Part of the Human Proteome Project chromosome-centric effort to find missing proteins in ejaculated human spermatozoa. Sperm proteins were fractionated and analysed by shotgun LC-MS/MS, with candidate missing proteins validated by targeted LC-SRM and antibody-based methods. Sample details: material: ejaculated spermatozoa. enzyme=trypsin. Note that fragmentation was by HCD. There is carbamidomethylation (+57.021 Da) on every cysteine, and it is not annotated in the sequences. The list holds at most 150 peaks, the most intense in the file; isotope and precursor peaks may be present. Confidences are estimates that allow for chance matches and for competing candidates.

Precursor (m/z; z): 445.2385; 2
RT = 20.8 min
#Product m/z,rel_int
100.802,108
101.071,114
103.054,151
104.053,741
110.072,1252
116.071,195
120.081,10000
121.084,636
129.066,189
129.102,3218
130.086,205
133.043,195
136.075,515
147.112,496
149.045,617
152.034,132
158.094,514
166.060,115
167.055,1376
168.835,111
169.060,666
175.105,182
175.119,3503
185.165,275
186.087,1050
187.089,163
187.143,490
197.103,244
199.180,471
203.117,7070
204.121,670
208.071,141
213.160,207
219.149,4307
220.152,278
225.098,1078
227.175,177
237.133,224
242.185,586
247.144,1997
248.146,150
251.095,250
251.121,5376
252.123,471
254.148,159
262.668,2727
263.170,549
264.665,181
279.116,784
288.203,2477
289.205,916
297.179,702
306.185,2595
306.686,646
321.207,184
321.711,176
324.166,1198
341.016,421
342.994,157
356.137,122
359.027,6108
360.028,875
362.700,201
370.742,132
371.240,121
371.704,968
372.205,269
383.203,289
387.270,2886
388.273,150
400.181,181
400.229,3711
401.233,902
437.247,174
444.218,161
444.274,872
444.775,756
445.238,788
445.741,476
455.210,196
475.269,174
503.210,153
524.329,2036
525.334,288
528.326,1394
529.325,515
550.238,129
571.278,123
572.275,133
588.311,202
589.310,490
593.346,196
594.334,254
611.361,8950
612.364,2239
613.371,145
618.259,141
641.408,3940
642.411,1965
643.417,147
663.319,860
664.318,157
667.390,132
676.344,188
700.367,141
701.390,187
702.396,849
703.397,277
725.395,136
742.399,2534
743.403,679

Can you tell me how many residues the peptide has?
It has 7 residues.

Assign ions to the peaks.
{"104.053": "immonium M", "110.072": "immonium H", "120.081": "immonium F", "121.084": "immonium F iso1", "158.094": "y1-NH3", "175.119": "y1", "185.165": "VI-CO internal", "197.103": "SH-CO internal", "213.160": "VI internal", "225.098": "SH internal", "237.133": "HV internal", "251.121": "a2", "252.123": "a2 iso1", "262.668": "y4^2", "263.170": "y4^2 iso1", "279.116": "b2", "288.203": "y2", "289.205": "y2 iso1", "297.179": "y5-H2O^2", "306.185": "y5^2", "306.686": "y5^2 iso1", "324.166": "SHV internal", "356.137": "MSH internal", "362.700": "y6-H2O^2", "371.704": "y6^2", "372.205": "y6^2 iso1", "387.270": "y3", "388.273": "y3 iso1", "437.247": "SHVI internal", "445.238": "parent^2", "445.741": "parent^2 iso1", "503.210": "b4", "524.329": "y4", "525.334": "y4 iso1", "593.346": "y5-H2O", "594.334": "y5-NH3", "611.361": "y5", "612.364": "y5 iso1", "613.371": "y5 iso2", "742.399": "y6", "743.403": "y6 iso1"}

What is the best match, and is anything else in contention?
1. FMSHVIR: 99%

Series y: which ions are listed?
y1, y2, y3, y4, y5 and y6.

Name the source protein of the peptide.
Leucine-rich repeat-containing protein 37B (LRRC37B, Q96QE4), residues 818 to 824.